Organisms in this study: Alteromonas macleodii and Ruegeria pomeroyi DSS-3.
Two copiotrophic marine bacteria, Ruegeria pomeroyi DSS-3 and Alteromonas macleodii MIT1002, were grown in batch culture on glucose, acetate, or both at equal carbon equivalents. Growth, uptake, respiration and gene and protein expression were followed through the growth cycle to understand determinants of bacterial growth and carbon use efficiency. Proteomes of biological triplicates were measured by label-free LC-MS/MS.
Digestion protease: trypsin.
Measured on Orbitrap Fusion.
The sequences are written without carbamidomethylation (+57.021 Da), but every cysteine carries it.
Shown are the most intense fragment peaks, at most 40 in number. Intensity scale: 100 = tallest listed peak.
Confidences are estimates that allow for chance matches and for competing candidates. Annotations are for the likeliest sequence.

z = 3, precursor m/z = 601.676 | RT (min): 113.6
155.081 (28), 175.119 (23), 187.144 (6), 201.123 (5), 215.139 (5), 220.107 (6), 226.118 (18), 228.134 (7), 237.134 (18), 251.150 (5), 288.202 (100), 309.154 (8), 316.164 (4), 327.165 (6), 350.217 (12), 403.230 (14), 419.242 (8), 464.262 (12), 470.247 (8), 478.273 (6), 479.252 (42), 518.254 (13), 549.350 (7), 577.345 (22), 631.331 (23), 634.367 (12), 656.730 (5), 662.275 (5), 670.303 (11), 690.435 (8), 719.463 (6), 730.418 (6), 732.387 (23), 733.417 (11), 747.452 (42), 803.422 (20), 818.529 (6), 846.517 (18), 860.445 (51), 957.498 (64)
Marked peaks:
ion	m/z
y(1)	175.119
y(2)	288.202
y(3)	403.230
y(4)	518.254
y(6)	732.387
y(7)	803.422
y(8)	860.445
y(9)	957.498
y(9)^2	479.252
b(2)	237.134
b(3)	350.217
b(4)	464.262
b(5)	577.345
b(6)	690.435
b(7)	747.452
b(8)	846.517
y(9)-18^2	470.247
b(7)-17	730.418
a(5)	549.350
a(8)	818.529
internal-PG	155.081
internal-TL-28	187.144
internal-TL	215.139
internal-PGA	226.118
internal-IN	228.134
internal-HI	251.150
internal-PGAT	327.165
internal-HINL	478.273
Sequence: VHINLLGVPGATLDDIR - 99%
Modifications: none
Monoisotopic mass: 1802.0050 Da
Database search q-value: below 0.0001
Source protein: prephenate dehydratase (SPO3539, Q5LMM4)
Protein positions: 90-106
Taxon: Ruegeria pomeroyi